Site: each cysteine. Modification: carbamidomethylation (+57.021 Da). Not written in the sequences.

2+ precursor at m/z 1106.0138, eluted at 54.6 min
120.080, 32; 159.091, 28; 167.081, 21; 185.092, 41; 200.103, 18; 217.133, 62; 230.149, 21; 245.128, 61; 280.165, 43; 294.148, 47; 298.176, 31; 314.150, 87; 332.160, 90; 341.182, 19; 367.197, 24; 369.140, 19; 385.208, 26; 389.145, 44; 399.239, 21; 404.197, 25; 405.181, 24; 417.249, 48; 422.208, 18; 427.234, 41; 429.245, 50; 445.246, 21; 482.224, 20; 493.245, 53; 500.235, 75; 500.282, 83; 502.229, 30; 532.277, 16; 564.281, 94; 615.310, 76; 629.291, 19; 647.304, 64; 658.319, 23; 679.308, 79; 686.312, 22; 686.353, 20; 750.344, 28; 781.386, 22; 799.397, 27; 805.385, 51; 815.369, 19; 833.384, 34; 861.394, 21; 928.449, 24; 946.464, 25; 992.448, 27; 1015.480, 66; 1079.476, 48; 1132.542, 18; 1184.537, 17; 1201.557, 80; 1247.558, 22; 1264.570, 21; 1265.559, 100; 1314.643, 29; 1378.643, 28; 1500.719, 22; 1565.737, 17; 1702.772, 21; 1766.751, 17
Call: FPSISDWIWSNQAN(deam)AAQM(ox)K
Confidence: very strong, 99%
Mass error: +1.3 ppm; Share of listed intensity explained: 88%; Precursor neutral mass: 2210.013 Da
Labelled peaks: 1265.559 [y11]; 564.281 [y5]; 332.160 [b3]; 314.150 [b3-H2O]; 500.282 [y5-CH4SO]; 1201.557 [y11-CH4SO]; 679.308 [y6]; 615.310 [y6-CH4SO]; 500.235 [internal PSISD]; 1015.480 [y10-CH4SO]; 647.304 [b6]; 217.133 [a2]; 245.128 [b2]; 493.245 [y4]; 805.385 [a7]; 429.245 [y4-CH4SO]; 417.249 [a4]; 1079.476 [y10]; 294.148 [y2]; 389.145 [internal SDW]; 280.165 [internal PSI-H2O]; 185.092 [internal PS]; 427.234 [b4-H2O]; 833.384 [b7]; 120.080 [imm. F]; 298.176 [internal PSI]; 502.229 [internal ISDW]; 1314.643 [y12-CH4SO]; 750.344 [y7]; 159.091 [imm. W]; 1378.643 [y12]; 992.448 [y9]; 385.208 [internal PSIS]; 946.464 [b8]; 404.197 [y3-H2O]; 928.449 [b8-H2O]; 405.181 [y3-NH3]; 1500.719 [y13-CH4SO]; 1247.558 [y11-H2O]; 686.312 [internal PSISDW]; 1702.772 [y15-CH4SO]; 167.081 [internal PS-H2O]; 230.149 [y2-CH4SO]; 445.246 [b4]; 629.291 [b6-H2O]; 815.369 [b7-H2O]; 1132.542 [b9]; 422.208 [y3]; 200.103 [internal QA]; 532.277 [b5]

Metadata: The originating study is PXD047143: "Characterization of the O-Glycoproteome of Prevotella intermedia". The biological material was derived from Prevotella intermedia ATCC 25611 = DSM 20706. Experimental condition: strain: ATCC 25611. The enzyme used for digestion was trypsin. MS/MS acquired on Orbitrap Fusion Lumos.